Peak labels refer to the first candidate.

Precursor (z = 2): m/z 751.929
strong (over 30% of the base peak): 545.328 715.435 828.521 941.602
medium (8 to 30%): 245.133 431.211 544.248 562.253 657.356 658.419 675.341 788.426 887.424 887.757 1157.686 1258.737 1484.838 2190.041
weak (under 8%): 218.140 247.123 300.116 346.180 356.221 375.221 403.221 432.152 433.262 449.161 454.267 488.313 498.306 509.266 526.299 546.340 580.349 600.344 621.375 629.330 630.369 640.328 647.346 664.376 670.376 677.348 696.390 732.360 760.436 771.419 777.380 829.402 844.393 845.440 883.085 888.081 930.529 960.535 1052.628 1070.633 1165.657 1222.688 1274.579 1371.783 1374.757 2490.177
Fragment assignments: {"y3 +LDK": 375.221, "y4 +L": 488.313, "y5 +G": 545.328, "y6 +L": 658.419, "y7 +G": 715.435, "y8 +L": 828.521, "y9 +L": 941.602, "y10 +E": 1070.633, "y11 +S": 1157.686, "y12 +T": 1258.737, "b2 +IM": 245.133, "b3 +T": 346.180, "b5 +SE": 562.253, "b6 +L": 675.341, "b7 +L": 788.426, "b8 +G": 845.440, "y10-18": 1052.628, "b5-18": 544.248, "a6": 647.346, "ELL internal": 356.221, "TSEL internal": 431.211}
Match: IMTSELLGLGLLDK (prob. 0.99)
Modified residues: none
Molecular formula: C67H119N15O21S
Calculated monoisotopic mass: 1501.8426 Da
Explained intensity: 64%
Backbone bonds with an ion: 10 of 13
From protein: Xaa-Pro aminopeptidase (SAMN05444388_109128, A0A1M5S5B0)
Measured neutral mass: 1501.843 Da

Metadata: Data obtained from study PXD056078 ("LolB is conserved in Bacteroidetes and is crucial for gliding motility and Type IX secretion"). The sample is from Flavobacterium johnsoniae. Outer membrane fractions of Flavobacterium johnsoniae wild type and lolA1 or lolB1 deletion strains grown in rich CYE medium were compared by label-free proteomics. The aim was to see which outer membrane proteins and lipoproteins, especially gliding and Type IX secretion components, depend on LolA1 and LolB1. Digestion enzyme: trypsin. Instrument = timsTOF Pro.